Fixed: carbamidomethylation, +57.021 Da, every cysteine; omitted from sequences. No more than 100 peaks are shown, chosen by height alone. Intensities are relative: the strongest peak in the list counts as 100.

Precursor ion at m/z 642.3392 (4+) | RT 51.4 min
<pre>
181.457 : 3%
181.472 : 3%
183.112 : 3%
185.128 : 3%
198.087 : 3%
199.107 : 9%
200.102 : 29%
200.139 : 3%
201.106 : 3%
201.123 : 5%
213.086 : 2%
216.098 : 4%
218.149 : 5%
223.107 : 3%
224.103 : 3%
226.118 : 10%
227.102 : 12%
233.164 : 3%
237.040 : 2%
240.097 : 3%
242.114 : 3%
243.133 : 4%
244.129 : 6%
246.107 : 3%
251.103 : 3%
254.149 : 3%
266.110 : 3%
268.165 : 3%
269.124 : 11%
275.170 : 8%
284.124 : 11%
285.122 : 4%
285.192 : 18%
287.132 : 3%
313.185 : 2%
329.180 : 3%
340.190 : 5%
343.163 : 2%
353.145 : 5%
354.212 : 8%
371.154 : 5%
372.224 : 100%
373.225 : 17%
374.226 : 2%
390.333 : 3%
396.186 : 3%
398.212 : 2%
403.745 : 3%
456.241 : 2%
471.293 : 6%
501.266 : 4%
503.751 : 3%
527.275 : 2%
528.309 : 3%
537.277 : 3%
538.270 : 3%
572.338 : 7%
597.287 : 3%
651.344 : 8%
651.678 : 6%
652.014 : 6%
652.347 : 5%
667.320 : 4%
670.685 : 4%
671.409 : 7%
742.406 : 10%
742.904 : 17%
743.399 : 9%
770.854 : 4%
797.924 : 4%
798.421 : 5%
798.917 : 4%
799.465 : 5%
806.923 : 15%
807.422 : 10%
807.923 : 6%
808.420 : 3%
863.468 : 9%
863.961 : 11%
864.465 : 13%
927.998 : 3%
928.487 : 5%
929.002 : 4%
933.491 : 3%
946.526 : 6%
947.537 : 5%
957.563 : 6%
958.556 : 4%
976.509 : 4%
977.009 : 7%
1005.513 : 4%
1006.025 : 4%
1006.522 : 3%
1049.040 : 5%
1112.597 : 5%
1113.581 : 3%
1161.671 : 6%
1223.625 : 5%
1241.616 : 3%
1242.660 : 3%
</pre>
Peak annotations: 218.15 = y2 +AK, 275.17 = y3 +G, 372.22 = y4 +P, 471.29 = y5 +V, 572.34 = y6 +T, 671.41 = y7 +V, 799.47 = y8 +Q, 946.53 = y9 +F, 1161.67 = y11 +SK, 742.41 = y15++, 806.92 = y16++ +E, 863.47 = y17++ +L, 928.00 = y18++ +E, 976.51 = y19++ +P, 651.34 = y19+++, 200.10 = b3 +AGA, 313.19 = b4 +I, 200.14 = y2-H2O, 201.12 = y2-NH3, 354.21 = y4-H2O, 797.92 = y16-H2O++, 798.42 = y16-NH3++, 597.29 = b8-H2O, 285.19 = a4, 185.13 = int. AI, 198.09 = int. ASG-H2O, 199.11 = int. PE-CO, 216.10 = int. ASG, 224.10 = int. SGP-H2O, 226.12 = int. PGA, 227.10 = int. PE, 242.11 = int. SGP, 243.13 = int. EL, 246.11 = int. SAS, 254.15 = int. VPG, 284.12 = int. GPE, 329.18 = int. QVT, 371.15 = int. SGPE, 201.11 = b3 isotope, 373.23 = y4 isotope, 374.23 = y4 2nd isotope, 651.68 = y19+++ isotope, 652.01 = y19+++ 2nd isotope, 652.35 = y19+++ 3rd isotope, 742.90 = y15++ isotope, 743.40 = y15++ 2nd isotope, 798.92 = y16-NH3++ isotope, 807.42 = y16++ isotope, 807.92 = y16++ 2nd isotope, 808.42 = y16++ 3rd isotope, 947.54 = y9 isotope, 977.01 = y19++ isotope
Likeliest peptide: AGAISASGPELEGAGHSKFQVTVPGAK
Confidence in the match: 99%
Modified residues: none | Molecular formula: C112H180N32O37 | Theoretical neutral mass: 2565.3187 Da | Share of listed intensity explained: 70% | Bonds covered: 16 of 26 | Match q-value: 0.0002 | Protein: AHNAK nucleoprotein (Ahnak, E9Q616) | Precursor neutral mass: 2565.328 Da

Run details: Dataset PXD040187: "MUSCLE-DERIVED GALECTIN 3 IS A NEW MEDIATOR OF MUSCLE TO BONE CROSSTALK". Material from Mus musculus was analysed. The digesting enzyme was trypsin. The peptides were measured on Q Exactive.